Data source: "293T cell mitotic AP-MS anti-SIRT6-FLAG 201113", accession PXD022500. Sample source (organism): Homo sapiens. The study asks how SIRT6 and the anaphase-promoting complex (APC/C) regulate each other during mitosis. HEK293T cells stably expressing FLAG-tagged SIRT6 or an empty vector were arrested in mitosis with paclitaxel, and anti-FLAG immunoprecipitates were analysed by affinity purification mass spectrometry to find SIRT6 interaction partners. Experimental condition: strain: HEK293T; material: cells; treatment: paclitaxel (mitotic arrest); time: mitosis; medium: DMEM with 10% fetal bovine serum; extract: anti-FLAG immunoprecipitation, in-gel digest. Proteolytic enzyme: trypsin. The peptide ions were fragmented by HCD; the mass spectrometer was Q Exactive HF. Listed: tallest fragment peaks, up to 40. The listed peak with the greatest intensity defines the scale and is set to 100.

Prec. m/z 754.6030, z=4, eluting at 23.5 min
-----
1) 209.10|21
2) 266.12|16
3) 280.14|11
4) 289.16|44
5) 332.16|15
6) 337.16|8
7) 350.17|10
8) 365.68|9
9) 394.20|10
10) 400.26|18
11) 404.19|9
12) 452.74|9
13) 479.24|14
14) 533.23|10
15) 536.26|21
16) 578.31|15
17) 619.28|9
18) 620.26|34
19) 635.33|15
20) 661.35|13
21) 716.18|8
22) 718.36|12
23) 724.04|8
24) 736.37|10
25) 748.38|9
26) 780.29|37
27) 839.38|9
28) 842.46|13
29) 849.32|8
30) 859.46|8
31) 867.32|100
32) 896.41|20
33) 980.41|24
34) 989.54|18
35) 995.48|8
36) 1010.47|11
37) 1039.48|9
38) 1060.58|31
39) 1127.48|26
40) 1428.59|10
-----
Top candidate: AHAAQVTC(cam)VAASPHK(cm)DSVFLSC(cam)SEDNR (favoured)
Measured neutral mass: 3014.383 Da
Peak identities: 209.10 is b2+; 280.14 is b3+; 289.16 is y2+; 404.19 is y3+; 479.24 is b5+; 533.23 is y4+; 578.31 is b6+; 620.26 is y5+; 661.35 is b7-H2O+; 780.29 is y6+; 839.38 is b8+; 849.32 is y7-H2O+; 867.32 is y7+; 980.41 is y8+; 1039.48 is y18++; 1127.48 is y9+; 1428.59 is y12+